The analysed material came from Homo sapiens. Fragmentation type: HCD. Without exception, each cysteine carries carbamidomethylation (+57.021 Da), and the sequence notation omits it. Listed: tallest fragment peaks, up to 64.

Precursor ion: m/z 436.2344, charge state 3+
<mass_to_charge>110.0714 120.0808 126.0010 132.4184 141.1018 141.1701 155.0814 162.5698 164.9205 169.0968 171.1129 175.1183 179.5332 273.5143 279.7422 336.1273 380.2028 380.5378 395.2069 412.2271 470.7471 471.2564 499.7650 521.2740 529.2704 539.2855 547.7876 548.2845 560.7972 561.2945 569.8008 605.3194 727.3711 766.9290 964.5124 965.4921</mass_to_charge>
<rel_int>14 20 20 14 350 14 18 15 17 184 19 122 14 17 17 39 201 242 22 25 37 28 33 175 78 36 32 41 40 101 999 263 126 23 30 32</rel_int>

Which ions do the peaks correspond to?
175.1183 y1 +R, 529.2704 y5, 727.3711 y7 +PT, 470.7471 y9^2 +GR, 521.2740 y10^2 +T, 569.8008 y11^2 +P, 380.2028 y11^3, 605.3194 y12^2 +A, 169.0968 b2 +PA, 560.7972 y11-18^2, 141.1018 a2, 155.0814 internal PG, 412.2271 internal PTGR, 380.5378 y11^3+i

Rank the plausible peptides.
PAPTGRPTPGAER 0.99